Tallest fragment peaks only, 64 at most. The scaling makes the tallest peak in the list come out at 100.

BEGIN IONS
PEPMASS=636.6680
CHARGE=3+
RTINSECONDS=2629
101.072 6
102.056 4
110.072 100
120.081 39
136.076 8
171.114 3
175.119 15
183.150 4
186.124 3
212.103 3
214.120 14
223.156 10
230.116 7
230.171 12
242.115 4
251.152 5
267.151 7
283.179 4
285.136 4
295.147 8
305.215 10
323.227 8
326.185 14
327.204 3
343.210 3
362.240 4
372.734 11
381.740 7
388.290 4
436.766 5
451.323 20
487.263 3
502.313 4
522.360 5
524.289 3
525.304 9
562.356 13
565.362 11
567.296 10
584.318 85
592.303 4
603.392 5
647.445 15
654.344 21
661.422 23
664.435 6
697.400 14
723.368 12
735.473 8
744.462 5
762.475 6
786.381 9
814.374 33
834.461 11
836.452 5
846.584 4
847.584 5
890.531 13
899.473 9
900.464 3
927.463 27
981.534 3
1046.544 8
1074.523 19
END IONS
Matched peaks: 175.119 [y1], 343.210 [y3], 487.263 [y5], 584.318 [y6], 697.400 [y7], 834.461 [y8], 981.534 [y9], 362.240 [b1], 525.304 [b2], 654.344 [b3], 814.374 [b4], 927.463 [b5], 1074.523 [b6], 326.185 [y3-NH3], 567.296 [y6-NH3], 786.381 [a4], 223.156 [int. HI-CO], 242.115 [int. PGS], 251.152 [int. HI], 285.136 [int. FH], 102.056 [imm E], 110.072 [imm H], 120.081 [imm F], 136.076 [imm Y], 305.215 [intact tag]
First choice: [+304.2071]-GYEC[+57.0215]LFHIPGSPAR (high)
PTMs: a TMTpro tag on the N-terminus and carbamidomethylation on C4
Precursor error: +7.2 ppm
Explained intensity: 61%
Cleavages seen: 11 of 13
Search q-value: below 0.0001
Protein's organism: Mus musculus
Precursor neutral mass: 1906.982 Da

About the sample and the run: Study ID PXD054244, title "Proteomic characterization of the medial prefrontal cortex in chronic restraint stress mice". Sampled organism(s): Mus musculus. Protease used: trypsin. Instrument: Orbitrap Fusion Lumos.